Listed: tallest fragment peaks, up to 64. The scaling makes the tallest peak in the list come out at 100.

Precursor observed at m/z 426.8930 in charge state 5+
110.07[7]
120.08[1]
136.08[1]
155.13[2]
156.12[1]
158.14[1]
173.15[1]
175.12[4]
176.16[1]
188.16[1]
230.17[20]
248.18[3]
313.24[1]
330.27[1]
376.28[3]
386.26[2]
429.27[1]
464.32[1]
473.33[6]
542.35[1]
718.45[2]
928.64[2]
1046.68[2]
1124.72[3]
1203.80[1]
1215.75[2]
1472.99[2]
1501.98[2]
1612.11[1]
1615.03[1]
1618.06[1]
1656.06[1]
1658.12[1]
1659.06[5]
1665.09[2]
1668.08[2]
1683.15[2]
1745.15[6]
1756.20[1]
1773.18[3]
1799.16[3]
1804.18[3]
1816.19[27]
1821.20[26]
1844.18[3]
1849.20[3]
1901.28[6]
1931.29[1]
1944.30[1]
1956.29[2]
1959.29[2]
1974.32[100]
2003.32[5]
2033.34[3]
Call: (+229.16)-AK(+229.16)STK(+229.16)PK(+229.16)PK(+229.16)
Est. probability: 90%
Other possibilities: nothing close
Formula: C84[13C]20H181N18[15N]5O22 | Theoretical neutral mass: 2129.4274 Da | Error: +0.6 ppm | Share of listed intensity explained: 12% | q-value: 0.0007 | Protein match: Something about silencing protein 10 (UTP3, Q9NQZ2) | Taxon: Homo sapiens | Neutral mass: 2129.429 Da
Fragment ions:
230.17,intact tag
376.28,y1
464.32,y4++
473.33,y2
1203.80,b5
1472.99,y7
1658.12,b7

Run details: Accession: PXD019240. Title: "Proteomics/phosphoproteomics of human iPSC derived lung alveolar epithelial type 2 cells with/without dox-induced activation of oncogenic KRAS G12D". organism=Homo sapiens. The sample: strain: iPSC line with NKX2-1 GFP and SFTPC tdTomato reporters; material: iPSC-derived alveolar epithelial type 2 cells; genotype: doxycycline-inducible KRAS G12D in AAVS1; extract: whole proteome; tmt mix: doxycycline vs vehicle. Enzymatic digestion was performed using trypsin. The spectra were recorded on Q Exactive HF-X. Multiply charged fragments may be listed at their singly charged m/z, since the data were charge-deconvoluted.